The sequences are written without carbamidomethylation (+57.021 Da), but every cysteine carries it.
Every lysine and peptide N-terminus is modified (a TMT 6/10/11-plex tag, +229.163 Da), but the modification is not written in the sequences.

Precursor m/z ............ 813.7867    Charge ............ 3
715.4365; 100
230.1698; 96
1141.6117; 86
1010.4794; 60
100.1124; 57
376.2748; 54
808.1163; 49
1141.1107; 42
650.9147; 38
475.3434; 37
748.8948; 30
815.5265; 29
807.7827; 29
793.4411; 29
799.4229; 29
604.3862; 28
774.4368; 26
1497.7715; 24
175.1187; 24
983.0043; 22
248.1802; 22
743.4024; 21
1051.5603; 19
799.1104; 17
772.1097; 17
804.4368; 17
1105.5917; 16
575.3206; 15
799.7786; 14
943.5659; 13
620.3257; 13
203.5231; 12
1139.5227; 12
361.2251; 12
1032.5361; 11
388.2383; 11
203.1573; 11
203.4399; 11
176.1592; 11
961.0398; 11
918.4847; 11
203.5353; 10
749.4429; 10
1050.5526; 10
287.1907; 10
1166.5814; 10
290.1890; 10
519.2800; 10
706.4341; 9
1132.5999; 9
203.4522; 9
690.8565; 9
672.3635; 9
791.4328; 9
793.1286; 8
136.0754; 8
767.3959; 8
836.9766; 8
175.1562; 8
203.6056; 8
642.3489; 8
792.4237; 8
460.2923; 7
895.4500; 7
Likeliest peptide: GTMTFQDEKEPIEVK (very strong)
Formula: C100[13C]12H182N21[15N]3O33S
Precursor error: +1.9 ppm
Observed mass: 2438.338 Da
Ion assignments:
715.4365: y8^2+
230.1698: whole tag
1010.4794: b7
376.2748: y1
808.1163: precursor-NH3^3+
650.9147: y7^2+
475.3434: y2
748.8948: b9^2+
807.7827: precursor-H2O^3+
604.3862: y3
983.0043: b13^2+
943.5659: y6
620.3257: b4
1139.5227: b8
1032.5361: b14^2+
388.2383: b2
961.0398: y12^2+
918.4847: b12^2+
287.1907: b1
519.2800: b3
706.4341: y8-H2O^2+
767.3959: b5
836.9766: y10^2+
895.4500: b6

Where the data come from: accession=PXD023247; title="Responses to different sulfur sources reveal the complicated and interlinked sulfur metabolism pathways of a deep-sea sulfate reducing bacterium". Sample from Oceanidesulfovibrio marinus. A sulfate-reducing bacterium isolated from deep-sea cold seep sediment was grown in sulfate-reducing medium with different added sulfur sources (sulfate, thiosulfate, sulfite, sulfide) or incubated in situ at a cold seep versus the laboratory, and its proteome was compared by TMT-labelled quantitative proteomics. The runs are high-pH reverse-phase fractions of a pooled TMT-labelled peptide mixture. The protease here was trypsin. Instrument = Q Exactive Plus; fragmentation = HCD.